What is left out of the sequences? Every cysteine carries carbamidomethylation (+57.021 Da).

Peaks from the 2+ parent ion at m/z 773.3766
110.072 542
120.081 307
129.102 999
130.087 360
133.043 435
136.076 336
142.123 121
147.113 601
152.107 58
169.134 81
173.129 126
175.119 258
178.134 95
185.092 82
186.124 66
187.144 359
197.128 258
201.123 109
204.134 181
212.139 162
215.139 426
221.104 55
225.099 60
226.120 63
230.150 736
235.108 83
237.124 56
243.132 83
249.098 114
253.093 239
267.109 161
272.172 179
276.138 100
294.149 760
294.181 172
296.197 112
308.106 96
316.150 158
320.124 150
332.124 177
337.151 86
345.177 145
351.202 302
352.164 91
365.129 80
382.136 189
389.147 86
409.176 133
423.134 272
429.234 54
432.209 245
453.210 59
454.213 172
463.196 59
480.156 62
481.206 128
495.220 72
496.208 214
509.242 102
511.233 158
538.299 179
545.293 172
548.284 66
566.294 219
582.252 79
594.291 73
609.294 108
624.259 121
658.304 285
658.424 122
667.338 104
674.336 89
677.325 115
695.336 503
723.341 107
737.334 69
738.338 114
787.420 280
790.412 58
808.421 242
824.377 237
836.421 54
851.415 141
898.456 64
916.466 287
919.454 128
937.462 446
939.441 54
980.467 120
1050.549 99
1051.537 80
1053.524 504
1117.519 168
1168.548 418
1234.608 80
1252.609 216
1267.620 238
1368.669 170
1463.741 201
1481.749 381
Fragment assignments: 110.072 is Imm-H; 129.102 is y1-H2O; 130.087 is y1-NH3; 147.113 is y1; 187.144 is a2; 197.128 is b2-H2O; 215.139 is b2; 230.150 is y2-CH4SO; 276.138 is y2-H2O; 294.149 is y2; 296.197 is b3-H2O; 316.150 is internal TVD; 345.177 is y3-CH4SO; 352.164 is internal VDH; 382.136 is internal DHE; 409.176 is y3; 429.234 is b4; 432.209 is y4-CH4SO; 453.210 is internal TVDH; 481.206 is internal VDHE; 495.220 is internal DHEL; 496.208 is y4; 538.299 is a5; 545.293 is y5-CH4SO; 548.284 is b5-H2O; 566.294 is b5; 609.294 is y5; 667.338 is a6; 674.336 is y6-CH4SO; 677.325 is b6-H2O; 695.336 is b6; 738.338 is y6; 787.420 is y7-CH4SO; 790.412 is b7-H2O; 808.421 is b7; 851.415 is y7; 916.466 is y8-CH4SO; 919.454 is b8-H2O; 937.462 is b8; 980.467 is y8; 1050.549 is b9; 1053.524 is y9-CH4SO; 1117.519 is y9; 1168.548 is y10-CH4SO; 1252.609 is b11; 1267.620 is y11-CH4SO; 1368.669 is y12-CH4SO
Best match: LTVDHELELSDM[Oxidation]K
Assignment confidence: high, 99%
Modified residues: oxidation on M12 | Theoretical neutral mass: 1544.7392 Da | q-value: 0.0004 | Measured neutral mass: 1544.739 Da

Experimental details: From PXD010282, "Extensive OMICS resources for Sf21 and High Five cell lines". Organisms in this study: Spodoptera frugiperda and Trichoplusia ni. Sample details: strain: Sf21; material: cells; extract: tryptic peptides, high pH reversed-phase prefractionated; method: MaxQuant Andromeda peak list, HCD FTMS. enzyme=trypsin. Where isotope peaks gave a fragment's charge, it was converted to its singly charged m/z.